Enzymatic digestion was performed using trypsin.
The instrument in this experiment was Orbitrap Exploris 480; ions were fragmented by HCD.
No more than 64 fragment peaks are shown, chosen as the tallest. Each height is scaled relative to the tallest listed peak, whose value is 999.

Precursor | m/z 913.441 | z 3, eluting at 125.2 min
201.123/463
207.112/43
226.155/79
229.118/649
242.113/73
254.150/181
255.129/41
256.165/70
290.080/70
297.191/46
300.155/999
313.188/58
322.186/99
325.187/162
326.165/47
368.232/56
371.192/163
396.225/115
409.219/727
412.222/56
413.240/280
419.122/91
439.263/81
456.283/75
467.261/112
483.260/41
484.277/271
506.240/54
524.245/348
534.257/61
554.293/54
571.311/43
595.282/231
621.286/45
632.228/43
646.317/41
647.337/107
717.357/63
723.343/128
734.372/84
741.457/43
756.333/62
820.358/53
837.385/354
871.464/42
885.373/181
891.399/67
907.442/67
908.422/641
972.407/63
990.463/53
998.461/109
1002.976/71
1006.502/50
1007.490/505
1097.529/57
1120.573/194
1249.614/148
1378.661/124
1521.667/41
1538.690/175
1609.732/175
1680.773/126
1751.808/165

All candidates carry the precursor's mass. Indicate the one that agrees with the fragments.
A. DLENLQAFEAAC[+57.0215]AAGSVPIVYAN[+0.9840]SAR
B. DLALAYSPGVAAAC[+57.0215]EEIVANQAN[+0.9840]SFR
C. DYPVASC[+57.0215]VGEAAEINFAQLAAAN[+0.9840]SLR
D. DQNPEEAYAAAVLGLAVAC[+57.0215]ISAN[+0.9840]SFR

B
In terms of matched b and y ions, the counts are 1 for A, 22 for B, 0 for C and 4 for D.

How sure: 0.99
Labelled peaks: a2 = 201.123, b2 = 229.118, internal-SPG = 242.113, internal-PGV = 254.150, internal-ALA = 256.165, internal-C[+57.0215]E = 290.080, b3 = 300.155, internal-VAAA = 313.188, y2 = 322.186, internal-PGVA = 325.187, internal-PGVAA = 396.225, y3 = 409.219, b4 = 413.240, internal-C[+57.0215]EE = 419.122, a5 = 456.283, internal-PGVAAA = 467.261, b5 = 484.277, y4-H2O = 506.240, y4 = 524.245, y5 = 595.282, b6 = 647.337, y6 = 723.343, b7 = 734.372, y7-NH3 = 820.358, y7 = 837.385, y8-NH3 = 891.399, parent-H2O^3+ = 907.442, y8 = 908.422, y9-NH3 = 990.463, y19^2+ = 1002.976, y9 = 1007.490, y10 = 1120.573, y11 = 1249.614, y12 = 1378.661, y13-NH3 = 1521.667, y13 = 1538.690, y14 = 1609.732, y15 = 1680.773, y16 = 1751.808